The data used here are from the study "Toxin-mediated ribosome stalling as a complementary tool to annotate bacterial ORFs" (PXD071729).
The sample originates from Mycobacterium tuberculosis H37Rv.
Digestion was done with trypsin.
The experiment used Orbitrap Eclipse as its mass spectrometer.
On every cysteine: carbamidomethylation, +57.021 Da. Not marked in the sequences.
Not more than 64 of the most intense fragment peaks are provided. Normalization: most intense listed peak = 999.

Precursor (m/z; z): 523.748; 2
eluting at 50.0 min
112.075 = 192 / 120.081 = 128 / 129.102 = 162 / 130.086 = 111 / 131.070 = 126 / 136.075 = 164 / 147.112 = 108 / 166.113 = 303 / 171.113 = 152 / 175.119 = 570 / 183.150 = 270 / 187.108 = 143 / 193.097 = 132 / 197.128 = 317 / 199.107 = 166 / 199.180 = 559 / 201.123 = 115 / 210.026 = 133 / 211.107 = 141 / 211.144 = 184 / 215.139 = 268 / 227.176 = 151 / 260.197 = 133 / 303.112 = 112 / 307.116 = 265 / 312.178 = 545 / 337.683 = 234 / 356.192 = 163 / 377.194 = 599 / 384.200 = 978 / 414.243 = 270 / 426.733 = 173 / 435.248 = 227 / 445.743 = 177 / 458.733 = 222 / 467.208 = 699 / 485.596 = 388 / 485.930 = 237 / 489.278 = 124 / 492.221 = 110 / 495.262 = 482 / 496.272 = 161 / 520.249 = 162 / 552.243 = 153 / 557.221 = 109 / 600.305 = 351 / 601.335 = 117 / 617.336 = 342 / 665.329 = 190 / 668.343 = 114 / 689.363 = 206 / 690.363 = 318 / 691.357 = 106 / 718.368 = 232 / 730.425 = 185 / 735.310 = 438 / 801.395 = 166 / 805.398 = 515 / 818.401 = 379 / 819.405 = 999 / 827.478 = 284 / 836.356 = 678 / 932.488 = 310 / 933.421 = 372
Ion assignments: y1 (175.119); y2 (377.194); y3 (492.221); y5 (735.310); y6 (836.356); y7^2 (467.208); b2 (211.144); a2 (183.150); internal PTQDD (557.221)
Putative peptide: IPTQDDW(ox)R
Certainty: 90%
PTMs: oxidation on W7 | Calculated mass: 1045.4829 Da | Intensity explained: 21% | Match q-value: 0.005 | Protein's organism: Mycobacterium tuberculosis | Order not fixed by the main ion series: Q4-D5